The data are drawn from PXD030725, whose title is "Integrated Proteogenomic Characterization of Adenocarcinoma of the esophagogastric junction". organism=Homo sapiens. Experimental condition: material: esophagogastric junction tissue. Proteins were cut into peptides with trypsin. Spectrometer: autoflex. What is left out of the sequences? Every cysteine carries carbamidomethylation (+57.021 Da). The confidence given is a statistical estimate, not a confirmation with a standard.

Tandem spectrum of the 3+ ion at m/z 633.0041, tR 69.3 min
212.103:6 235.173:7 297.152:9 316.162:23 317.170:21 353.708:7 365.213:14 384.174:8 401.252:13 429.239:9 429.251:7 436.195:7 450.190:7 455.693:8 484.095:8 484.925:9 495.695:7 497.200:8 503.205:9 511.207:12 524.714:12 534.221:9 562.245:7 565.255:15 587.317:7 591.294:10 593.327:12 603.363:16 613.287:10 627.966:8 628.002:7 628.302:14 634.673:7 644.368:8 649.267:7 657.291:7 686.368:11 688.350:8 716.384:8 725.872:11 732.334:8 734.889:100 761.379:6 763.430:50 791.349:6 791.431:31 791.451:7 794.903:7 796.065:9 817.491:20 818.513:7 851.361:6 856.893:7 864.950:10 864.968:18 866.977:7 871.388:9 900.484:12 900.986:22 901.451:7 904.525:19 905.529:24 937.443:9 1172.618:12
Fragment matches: 316.162 = b3; 401.252 = a4; 429.251 = b4; 565.255 = internal-PAQMH; 591.294 = b11++; 603.363 = y5; 686.368 = y12++; 725.872 = y13-H2O++; 734.889 = y13++; 791.431 = y14++; 817.491 = y7; 864.968 = y15++; 900.484 = y16++; 900.986 = y16++ isotope; 904.525 = y8; 1172.618 = y10
Candidate: PAFIPAQMHSTLAPIFR, probability 0.99
Chemical formula: C89H137N23O21S | Theoretical neutral mass: 1896.0080 Da | Matched intensity: 42% | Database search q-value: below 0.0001 | Protein: Galactoside alpha-(1,2)-fucosyltransferase 2 (FUT2, Q10981) | Location: 92-108 | Protein's organism: Homo sapiens | Order taken from the database: A6-Q7, M8-H9, A13-R17